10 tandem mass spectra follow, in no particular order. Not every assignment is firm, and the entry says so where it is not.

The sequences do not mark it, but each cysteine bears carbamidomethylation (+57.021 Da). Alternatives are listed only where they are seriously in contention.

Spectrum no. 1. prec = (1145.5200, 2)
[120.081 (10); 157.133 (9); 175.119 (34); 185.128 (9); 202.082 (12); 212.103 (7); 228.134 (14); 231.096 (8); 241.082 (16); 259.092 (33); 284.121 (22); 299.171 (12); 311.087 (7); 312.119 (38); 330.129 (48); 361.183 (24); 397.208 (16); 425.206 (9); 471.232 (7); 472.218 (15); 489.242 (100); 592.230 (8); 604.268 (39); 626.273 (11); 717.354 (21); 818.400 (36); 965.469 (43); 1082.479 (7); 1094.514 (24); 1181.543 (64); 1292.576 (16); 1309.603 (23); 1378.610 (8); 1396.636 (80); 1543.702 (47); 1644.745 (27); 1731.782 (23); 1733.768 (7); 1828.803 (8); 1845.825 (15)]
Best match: EEALNSTFSQSEFTLDQGER picked at isotope +2
Certainty: 0.99
Assigned peaks: 175.12 y1, 361.18 y3, 489.24 y4, 604.27 y5, 717.35 y6, 818.40 y7, 965.47 y8, 1094.51 y9, 1181.54 y10, 1309.60 y11, 1396.64 y12, 1543.70 y13, 1644.75 y14, 1731.78 y15, 1845.83 y16, 259.09 b2, 330.13 b3, 471.23 y4-H2O, 472.22 y4-NH3, 1292.58 y11-NH3, 1828.80 y16-NH3, 241.08 b2-H2O, 312.12 b3-H2O, 425.21 b4-H2O, 626.27 b6-H2O, 231.10 a2, 157.13 int. AL-CO, 185.13 int. AL, 202.08 int. NS, 228.13 int. LN, 299.17 int. ALN, 120.08 imm F

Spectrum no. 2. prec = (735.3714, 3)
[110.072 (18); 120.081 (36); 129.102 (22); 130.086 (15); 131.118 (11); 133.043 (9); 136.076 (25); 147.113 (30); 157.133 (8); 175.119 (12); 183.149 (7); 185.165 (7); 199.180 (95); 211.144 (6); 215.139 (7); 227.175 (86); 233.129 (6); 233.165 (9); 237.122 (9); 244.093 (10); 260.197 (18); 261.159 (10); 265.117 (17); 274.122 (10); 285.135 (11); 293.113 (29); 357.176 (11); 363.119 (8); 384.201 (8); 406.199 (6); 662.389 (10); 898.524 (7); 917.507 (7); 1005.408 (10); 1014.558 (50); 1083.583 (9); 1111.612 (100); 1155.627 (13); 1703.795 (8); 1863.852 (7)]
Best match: ILICTDSNMAADHVASMLIK picked at isotope +1
Certainty: 0.90
Assigned peaks: 147.11 y1, 260.20 y2, 662.39 y6, 898.52 y8, 1155.63 y11, 1703.80 y16, 1863.85 y17, 227.18 b2, 129.10 y1-H2O, 130.09 y1-NH3, 199.18 a2, 274.12 int. MAA, 110.07 imm H, 133.04 imm C(cam)

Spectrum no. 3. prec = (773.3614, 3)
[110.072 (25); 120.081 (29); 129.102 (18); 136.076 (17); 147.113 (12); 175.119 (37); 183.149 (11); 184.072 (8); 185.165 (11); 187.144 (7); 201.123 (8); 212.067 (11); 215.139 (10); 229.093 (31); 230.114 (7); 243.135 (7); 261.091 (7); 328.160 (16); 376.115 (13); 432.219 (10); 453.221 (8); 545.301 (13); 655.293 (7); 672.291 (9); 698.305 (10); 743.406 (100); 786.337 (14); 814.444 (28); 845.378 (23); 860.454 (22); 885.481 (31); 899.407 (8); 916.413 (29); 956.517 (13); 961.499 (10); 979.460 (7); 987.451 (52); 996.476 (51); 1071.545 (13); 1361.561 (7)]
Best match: PAHFMNFAAMEDAAAPTLAADR
Certainty: 0.99
Assigned peaks: 175.12 y1, 432.22 y4, 545.30 y5, 743.41 y7, 814.44 y8, 885.48 y9, 956.52 y10, 1071.55 y11, 453.22 b4, 698.31 b6, 845.38 b7, 916.41 b8, 987.45 b9, 979.46 b19²⁺, 187.14 int. TL-CO, 215.14 int. TL, 261.09 int. ME, 376.12 int. MED, 110.07 imm H, 120.08 imm F

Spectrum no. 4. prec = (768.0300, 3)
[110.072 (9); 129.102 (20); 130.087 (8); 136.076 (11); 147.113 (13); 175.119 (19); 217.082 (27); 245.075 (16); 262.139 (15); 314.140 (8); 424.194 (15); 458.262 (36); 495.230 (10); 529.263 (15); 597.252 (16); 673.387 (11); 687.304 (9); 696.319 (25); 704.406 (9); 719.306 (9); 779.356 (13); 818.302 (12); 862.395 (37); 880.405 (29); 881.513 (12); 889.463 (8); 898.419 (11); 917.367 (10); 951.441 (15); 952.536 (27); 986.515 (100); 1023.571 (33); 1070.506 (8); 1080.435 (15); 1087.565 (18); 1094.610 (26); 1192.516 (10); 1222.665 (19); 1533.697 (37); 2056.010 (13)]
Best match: DEPPDSEAVTTATPTDSKPVDK picked at isotope +2
Certainty: 0.90
Assigned peaks: 147.11 y1, 262.14 y2, 458.26 y4, 673.39 y6, 889.46 y8, 986.52 y9, 1087.57 y10, 2056.01 y20, 245.08 b2, 129.10 y1-H2O, 130.09 y1-NH3, 217.08 a2, 529.26 int. PTDSK, 597.25 int. PPDSEA

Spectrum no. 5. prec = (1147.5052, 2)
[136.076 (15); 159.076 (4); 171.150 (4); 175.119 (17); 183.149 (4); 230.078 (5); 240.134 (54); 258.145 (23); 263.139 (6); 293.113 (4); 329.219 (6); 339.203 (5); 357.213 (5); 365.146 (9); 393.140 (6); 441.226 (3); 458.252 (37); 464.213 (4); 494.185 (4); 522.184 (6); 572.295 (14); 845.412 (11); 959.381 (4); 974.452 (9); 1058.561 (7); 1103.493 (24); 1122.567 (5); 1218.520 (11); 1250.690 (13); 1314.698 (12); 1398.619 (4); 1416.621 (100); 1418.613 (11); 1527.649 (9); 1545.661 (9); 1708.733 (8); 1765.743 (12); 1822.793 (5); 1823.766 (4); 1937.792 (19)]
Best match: ASVVN(deam)GGYEPTDEECLNPWR
Certainty: 0.95
Assigned peaks: 175.12 y1, 458.25 y3, 572.30 y4, 845.41 y6, 974.45 y7, 1103.49 y8, 1218.52 y9, 1416.62 y11, 1545.66 y12, 1708.73 y13, 1765.74 y14, 1937.79 y16, 159.08 b2, 258.15 b3, 357.21 b4, 441.23 y3-NH3, 1398.62 y11-H2O, 1527.65 y12-H2O, 240.13 b3-H2O, 339.20 b4-H2O, 329.22 a4, 230.08 int. N(deam)GG, 293.11 int. YE, 393.14 int. N(deam)GGY, 136.08 imm Y

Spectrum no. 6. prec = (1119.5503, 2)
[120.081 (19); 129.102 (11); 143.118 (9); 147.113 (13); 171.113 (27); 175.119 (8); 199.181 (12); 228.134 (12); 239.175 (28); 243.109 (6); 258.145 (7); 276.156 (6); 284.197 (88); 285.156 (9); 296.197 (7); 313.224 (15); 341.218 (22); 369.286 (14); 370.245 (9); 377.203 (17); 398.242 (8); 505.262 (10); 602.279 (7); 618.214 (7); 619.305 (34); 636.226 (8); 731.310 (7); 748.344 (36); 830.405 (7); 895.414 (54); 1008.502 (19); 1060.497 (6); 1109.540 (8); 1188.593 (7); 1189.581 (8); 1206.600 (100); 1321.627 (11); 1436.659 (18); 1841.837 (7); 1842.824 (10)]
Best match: IGIIGGSGFDDPTLFENQTEK
Certainty: 0.75
Assigned peaks: 147.11 y1, 276.16 y2, 377.20 y3, 505.26 y4, 619.31 y5, 748.34 y6, 895.41 y7, 1008.50 y8, 1109.54 y9, 1206.60 y10, 1321.63 y11, 1436.66 y12, 171.11 b2, 284.20 b3, 129.10 y1-H2O, 258.15 y2-H2O, 602.28 y5-NH3, 1188.59 y10-H2O, 1189.58 y10-NH3, 143.12 a2, 228.13 int. IGG, 243.11 int. NQ, 341.22 int. GIIG, 120.08 imm F

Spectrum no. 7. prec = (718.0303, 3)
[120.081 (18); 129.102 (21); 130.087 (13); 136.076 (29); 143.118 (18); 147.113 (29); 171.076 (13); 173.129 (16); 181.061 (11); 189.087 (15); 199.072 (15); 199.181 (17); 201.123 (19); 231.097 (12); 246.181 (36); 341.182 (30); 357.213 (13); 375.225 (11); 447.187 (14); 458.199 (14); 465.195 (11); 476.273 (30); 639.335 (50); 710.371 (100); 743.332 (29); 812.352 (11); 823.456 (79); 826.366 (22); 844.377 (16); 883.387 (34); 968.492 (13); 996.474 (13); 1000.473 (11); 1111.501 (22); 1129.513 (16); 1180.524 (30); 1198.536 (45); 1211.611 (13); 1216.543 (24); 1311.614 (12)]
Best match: ESGIGREN(deam)GLDSLLAYTEVK
Certainty: 0.95
Assigned peaks: 147.11 y1, 246.18 y2, 375.23 y3, 476.27 y4, 639.34 y5, 710.37 y6, 823.46 y7, 844.38 b8, 1129.51 b11, 1216.54 b12, 129.10 y1-H2O, 130.09 y1-NH3, 357.21 y3-H2O, 199.07 b2-H2O, 826.37 b8-H2O, 883.39 b9-H2O, 996.47 b10-H2O, 1111.50 b11-H2O, 1198.54 b12-H2O, 1311.61 b13-H2O, 189.09 a2, 173.13 int. SL-CO, 201.12 int. SL, 231.10 int. TE, 458.20 int. GREN(deam), 465.20 int. AYTE, 136.08 imm Y

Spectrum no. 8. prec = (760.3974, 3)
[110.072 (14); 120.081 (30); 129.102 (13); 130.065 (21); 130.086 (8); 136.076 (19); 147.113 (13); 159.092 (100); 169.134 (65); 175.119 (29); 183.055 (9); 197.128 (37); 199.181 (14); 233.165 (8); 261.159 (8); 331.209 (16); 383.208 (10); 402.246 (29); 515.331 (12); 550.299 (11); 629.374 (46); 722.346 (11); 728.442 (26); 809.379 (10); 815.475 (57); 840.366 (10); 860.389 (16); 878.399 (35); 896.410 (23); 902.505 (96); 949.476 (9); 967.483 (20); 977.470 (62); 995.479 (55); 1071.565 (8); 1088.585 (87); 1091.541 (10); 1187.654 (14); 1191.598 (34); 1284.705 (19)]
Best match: IIGEHGDSSVPVWSSVNIAGVR
Certainty: 0.99
Assigned peaks: 175.12 y1, 331.21 y3, 402.25 y4, 515.33 y5, 629.37 y6, 728.44 y7, 815.48 y8, 902.51 y9, 1088.59 y10, 1187.65 y11, 1284.71 y12, 550.30 b5, 722.35 b7, 809.38 b8, 896.41 b9, 995.48 b10, 1191.60 b12, 1071.57 y10-NH3, 878.40 b9-H2O, 977.47 b10-H2O, 199.18 a2, 967.48 a10, 169.13 int. VP-CO, 197.13 int. VP, 383.21 int. PVW, 110.07 imm H, 159.09 imm W

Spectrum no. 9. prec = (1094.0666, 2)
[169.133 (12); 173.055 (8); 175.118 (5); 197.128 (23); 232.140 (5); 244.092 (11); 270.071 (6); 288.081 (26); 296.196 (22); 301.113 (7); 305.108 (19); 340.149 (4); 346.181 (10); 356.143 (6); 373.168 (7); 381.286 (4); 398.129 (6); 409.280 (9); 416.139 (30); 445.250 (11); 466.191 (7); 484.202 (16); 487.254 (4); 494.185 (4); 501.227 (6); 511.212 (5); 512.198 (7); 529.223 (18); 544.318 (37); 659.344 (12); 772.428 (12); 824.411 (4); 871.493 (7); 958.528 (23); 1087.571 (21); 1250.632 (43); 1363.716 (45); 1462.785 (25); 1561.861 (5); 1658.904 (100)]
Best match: N(deam)GDQLPVVLYESVIDVVNGR
Certainty: 0.95
Assigned peaks: 175.12 y1, 232.14 y2, 346.18 y3, 445.25 y4, 544.32 y5, 659.34 y6, 772.43 y7, 871.49 y8, 958.53 y9, 1087.57 y10, 1250.63 y11, 1363.72 y12, 1462.79 y13, 1561.86 y14, 1658.90 y15, 173.06 b2, 288.08 b3, 416.14 b4, 529.22 b5, 824.41 b8, 270.07 b3-H2O, 398.13 b4-H2O, 511.21 b5-H2O, 512.20 b5-NH3, 501.23 a5, 169.13 int. PV-CO, 197.13 int. PV, 244.09 int. DQ, 296.20 int. PVV, 301.11 int. GDQ, 409.28 int. LPVV

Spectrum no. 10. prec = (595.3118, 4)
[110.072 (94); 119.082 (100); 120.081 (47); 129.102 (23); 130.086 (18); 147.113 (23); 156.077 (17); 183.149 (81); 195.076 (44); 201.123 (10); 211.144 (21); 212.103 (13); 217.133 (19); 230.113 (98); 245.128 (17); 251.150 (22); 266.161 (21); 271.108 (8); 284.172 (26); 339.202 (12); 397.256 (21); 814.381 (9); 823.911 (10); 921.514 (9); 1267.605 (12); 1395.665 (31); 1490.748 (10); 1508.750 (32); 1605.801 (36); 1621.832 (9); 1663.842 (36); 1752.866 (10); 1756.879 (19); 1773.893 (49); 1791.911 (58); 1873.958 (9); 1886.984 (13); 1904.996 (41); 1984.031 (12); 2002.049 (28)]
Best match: TQFPIQTVRPELHW(diox)TDLHK
Certainty: 0.35
Assigned peaks: 147.11 y1, 284.17 y2, 397.26 y3, 1663.84 y13, 1791.91 y14, 1905.00 y15, 2002.05 y16, 230.11 b2, 129.10 y1-H2O, 130.09 y1-NH3, 266.16 y2-H2O, 823.91 y13-NH3²⁺, 1773.89 y14-H2O, 1886.98 y15-H2O, 1984.03 y16-H2O, 212.10 b2-H2O, 183.15 int. PI-CO, 201.12 int. TV, 211.14 int. PI, 217.13 int. FP-CO, 245.13 int. FP, 251.15 int. LH, 339.20 int. PIQ, 110.07 imm H, 120.08 imm F

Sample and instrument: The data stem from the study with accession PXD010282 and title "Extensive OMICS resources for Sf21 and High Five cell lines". The study covers Spodoptera frugiperda and Trichoplusia ni. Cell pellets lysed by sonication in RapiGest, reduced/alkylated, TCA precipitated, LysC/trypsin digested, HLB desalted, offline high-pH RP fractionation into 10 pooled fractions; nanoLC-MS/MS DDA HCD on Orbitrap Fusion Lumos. For digestion, trypsin was used. The peak lists were processed by MaxQuant, which moves fragments of known charge to their 1+ m/z.